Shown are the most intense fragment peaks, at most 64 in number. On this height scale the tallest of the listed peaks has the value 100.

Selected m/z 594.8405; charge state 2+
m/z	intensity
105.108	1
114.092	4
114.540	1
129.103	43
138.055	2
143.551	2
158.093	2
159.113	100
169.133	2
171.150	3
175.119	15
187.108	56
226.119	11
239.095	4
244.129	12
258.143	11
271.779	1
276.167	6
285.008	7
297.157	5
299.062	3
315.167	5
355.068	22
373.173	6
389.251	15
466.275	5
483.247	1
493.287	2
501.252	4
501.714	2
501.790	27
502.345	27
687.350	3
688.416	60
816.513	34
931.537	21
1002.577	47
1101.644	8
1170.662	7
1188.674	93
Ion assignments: 175.12 (y1 +R), 276.17 (y2 +T), 389.25 (y3 +L), 688.42 (y5 +WI), 816.51 (y6 +K), 931.54 (y7 +D), 466.28 (y7++), 1002.58 (y8 +A), 501.79 (y8++), 1101.64 (y9 +V), 187.11 (b2 +SV), 258.14 (b3 +A), 373.17 (b4 +D), 687.35 (b6 +KW), 158.09 (y1-NH3), 159.11 (a2), 1188.67 (precursor), 244.13 (internal-DK), 315.17 (internal-ADK)
ID: SVADKWILTR
Confidence: confident, 99%
Other possibilities: none in contention
PTMs: none
Monoisotopic mass: 1187.6663 Da
Cleavages seen: 9 of 9
Species: Bacillus subtilis
Measured neutral mass: 1187.666 Da

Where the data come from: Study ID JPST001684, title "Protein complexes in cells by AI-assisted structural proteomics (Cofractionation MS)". Organism of origin: Bacillus subtilis subsp. subtilis str. 168. Conditions of this sample: strain: 168. The digesting enzyme was trypsin. Run on Q Exactive.